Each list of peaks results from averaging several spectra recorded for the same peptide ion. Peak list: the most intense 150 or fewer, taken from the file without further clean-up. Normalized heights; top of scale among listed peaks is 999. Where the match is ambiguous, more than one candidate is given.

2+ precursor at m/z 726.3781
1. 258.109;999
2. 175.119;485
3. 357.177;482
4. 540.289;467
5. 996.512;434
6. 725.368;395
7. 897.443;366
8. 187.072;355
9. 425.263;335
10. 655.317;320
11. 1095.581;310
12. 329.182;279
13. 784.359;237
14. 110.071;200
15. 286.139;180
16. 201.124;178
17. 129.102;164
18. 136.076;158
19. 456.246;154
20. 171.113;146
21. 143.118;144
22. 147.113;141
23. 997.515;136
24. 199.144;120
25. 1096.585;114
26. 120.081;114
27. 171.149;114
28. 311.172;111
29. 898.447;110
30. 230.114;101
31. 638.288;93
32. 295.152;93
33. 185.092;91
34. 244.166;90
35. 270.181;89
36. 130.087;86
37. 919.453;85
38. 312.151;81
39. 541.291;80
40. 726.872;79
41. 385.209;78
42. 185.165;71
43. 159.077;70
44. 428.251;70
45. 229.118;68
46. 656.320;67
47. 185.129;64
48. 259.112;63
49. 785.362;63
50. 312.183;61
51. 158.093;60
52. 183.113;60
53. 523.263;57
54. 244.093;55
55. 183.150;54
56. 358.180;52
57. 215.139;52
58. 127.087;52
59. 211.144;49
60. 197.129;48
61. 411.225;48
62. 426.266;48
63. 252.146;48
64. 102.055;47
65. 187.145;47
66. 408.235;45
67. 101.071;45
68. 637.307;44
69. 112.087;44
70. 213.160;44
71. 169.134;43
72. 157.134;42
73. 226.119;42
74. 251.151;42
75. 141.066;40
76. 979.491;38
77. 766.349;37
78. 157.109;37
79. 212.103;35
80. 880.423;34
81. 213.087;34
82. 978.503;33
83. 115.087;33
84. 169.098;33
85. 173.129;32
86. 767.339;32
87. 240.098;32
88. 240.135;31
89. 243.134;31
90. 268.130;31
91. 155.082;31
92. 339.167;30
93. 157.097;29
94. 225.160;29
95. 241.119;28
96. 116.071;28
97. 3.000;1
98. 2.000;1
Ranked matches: {"ADAVVVLEN[Deamidated]DLHR": "high"}
Chemical formula: C62H102N18O22 | Theoretical neutral mass: 1450.7416 Da | Share of listed intensity explained: 75% | Cleavages seen: 10 of 12 | Taxon: Escherichia coli
Peaks accounted for: 175.12: y1, 425.26: y3, 540.29: y4, 655.32: y5, 784.36: y6, 897.44: y7, 996.51: y8, 1095.58: y9, 187.07: b2, 258.11: b3, 357.18: b4, 456.25: b5, 157.11: y1-18, 158.09: y1-17, 295.15: y2-17, 408.24: y3-17, 523.26: y4-17, 637.31: y5-18, 638.29: y5-17, 766.35: y6-18, 767.34: y6-17, 880.42: y7-17, 978.50: y8-18, 979.49: y8-17, 240.10: b3-18, 339.17: b4-18, 159.08: a2, 230.11: a3, 329.18: a4, 428.25: a5, 143.12: internal AV-28, 171.11: internal AV, 171.15: internal VV-28, 185.17: internal VL-28, 199.14: internal VV, 201.12: internal DL-28, 213.16: internal VL, 215.14: internal LE-28, 229.12: internal DL, 243.13: internal LE, 251.15: internal LH, 270.18: internal AVV, 286.14: internal DAV, 385.21: internal DAVV, 102.06: Imm-E, 110.07: Imm-H, 112.09: Imm-R-17, 259.11: b3+i, 358.18: b4+i, 426.27: y3+i, 541.29: y4+i, 656.32: y5+i, 785.36: y6+i, 898.45: y7+i, 997.52: y8+i, 1096.59: y9+i

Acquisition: Biological source: Escherichia coli. Fragmentation was done with HCD.